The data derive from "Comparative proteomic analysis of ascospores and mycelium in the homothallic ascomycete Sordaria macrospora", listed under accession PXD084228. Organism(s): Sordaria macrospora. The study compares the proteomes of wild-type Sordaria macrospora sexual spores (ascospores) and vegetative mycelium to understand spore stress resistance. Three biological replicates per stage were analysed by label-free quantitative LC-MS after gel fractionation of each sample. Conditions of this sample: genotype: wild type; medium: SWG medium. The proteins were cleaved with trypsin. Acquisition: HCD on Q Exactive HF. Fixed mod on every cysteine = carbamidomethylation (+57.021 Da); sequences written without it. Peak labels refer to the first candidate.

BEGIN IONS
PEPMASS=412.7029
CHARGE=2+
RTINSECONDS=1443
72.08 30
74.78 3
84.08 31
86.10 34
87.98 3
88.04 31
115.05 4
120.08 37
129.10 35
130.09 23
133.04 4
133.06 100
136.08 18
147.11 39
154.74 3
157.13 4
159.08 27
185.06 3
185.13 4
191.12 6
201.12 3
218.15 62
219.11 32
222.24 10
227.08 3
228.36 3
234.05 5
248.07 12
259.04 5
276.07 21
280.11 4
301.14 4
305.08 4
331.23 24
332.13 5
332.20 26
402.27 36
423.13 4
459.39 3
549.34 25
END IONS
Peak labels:
147.11 → y1 +K
218.15 → y2 +A
331.23 → y3 +L
402.27 → y4 +A
549.34 → y5 +F
276.07 → b2 +DC
423.13 → b3 +F
129.10 → y1-H2O
130.09 → y1-NH3
201.12 → y2-NH3
88.04 → a1
248.07 → a2
157.13 → internal-AL-CO
185.13 → internal-AL
191.12 → internal-FA-CO
219.11 → internal-FA
332.20 → internal-FAL
84.08 → immonium K-NH3
86.10 → immonium L/I
120.08 → immonium F
133.04 → immonium C(cam)
Possible peptides:
1) DCFALAK | 0.99
PTMs: only the fixed ones
Monoisotopic mass: 823.3898 Da
Precursor error: +1.7 ppm
Cleavages seen: 5 of 6
From protein: 26S proteasome regulatory subunit 6A (SMACR_07333, A0A8S8ZH55)
Location: 291-297
Protein's organism: Sordaria macrospora
Precursor neutral mass: 823.391 Da